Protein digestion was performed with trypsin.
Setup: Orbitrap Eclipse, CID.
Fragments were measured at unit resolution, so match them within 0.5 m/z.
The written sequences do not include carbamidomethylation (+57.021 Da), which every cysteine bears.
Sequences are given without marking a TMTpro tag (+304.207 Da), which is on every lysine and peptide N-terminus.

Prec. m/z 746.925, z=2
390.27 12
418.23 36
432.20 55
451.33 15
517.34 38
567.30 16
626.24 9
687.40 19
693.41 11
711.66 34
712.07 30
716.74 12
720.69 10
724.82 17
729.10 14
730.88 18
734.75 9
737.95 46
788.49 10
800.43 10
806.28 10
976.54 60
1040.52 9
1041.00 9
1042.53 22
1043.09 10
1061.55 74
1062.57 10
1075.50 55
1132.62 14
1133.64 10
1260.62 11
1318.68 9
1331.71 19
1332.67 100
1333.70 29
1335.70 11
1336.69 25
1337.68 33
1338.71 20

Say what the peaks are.
432.20 y3; 806.28 y7; 976.54 y9; 1075.50 y10; 418.23 b1; 517.34 b2; 687.40 b4; 788.49 b5; 1061.55 b8; 1132.62 b9; 1318.68 b10; 451.33 y8-H2O(2+); 390.27 a1; 737.95 precursor-H2O(2+); 1062.57 b8 iso1; 1133.64 b9 iso1

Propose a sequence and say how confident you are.
LVGLTTGDAWR
Confidence: secure

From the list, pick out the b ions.
b1, b2, b4, b5, b8, b9 and b10.

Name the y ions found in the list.
y3, y7, y9 and y10.

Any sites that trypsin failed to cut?
Missed cleavages: none.

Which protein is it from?
Putative Rif11-like protein (KY5_0391, A0A291Q103), residues 11 to 21.